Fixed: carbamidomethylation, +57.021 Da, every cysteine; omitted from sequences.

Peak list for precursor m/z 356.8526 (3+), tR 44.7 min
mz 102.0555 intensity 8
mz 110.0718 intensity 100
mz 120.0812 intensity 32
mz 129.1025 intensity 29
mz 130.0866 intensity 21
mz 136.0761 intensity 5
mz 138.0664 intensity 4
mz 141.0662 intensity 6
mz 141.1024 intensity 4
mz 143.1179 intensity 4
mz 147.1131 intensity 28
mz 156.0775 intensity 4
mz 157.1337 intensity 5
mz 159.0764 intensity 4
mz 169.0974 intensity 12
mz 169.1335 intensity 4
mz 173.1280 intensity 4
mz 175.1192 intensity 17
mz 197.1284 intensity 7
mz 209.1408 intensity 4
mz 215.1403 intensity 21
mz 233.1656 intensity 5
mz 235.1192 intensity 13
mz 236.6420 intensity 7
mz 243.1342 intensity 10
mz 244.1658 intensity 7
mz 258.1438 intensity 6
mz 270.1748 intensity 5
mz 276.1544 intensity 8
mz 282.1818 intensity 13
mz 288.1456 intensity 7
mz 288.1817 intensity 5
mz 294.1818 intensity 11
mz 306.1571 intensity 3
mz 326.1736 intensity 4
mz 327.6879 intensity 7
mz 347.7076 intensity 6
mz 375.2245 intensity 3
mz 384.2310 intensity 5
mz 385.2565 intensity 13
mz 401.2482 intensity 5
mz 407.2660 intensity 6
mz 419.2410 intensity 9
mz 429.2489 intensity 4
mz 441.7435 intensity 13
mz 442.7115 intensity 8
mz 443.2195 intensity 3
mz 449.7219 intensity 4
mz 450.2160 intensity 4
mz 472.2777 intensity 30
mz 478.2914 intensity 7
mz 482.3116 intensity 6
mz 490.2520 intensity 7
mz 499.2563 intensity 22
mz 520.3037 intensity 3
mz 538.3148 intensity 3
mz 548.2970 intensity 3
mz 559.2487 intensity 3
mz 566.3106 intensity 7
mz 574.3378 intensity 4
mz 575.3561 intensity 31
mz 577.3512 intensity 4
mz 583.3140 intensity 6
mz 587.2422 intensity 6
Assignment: ADDREPPLR (confidence 90%)
PTMs: none
Calculated monoisotopic mass: 1067.5360 Da
Error: -0.0 ppm
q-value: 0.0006
Source protein: Eukaryotic translation initiation factor 3 subunit A (EIF3A, A0A8V0XE72)
Species: Gallus gallus
Residues the ladder does not order: R4-E5, P7-L8
Marked peaks:
102.0555: imm. E
159.0764: a2+
175.1192: y1+
375.2245: y6-H2O++
384.2310: y6++
385.2565: y3+
441.7435: y7++
482.3116: y4+
490.2520: y8-H2O++
499.2563: y8++
559.2487: a5+
587.2422: b5+

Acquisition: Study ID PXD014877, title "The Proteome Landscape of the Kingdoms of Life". Sample details: organism: Gallus gallus; fraction: high-pH fraction 7. Protease for the digest: trypsin. Acquisition: HCD on Q Exactive.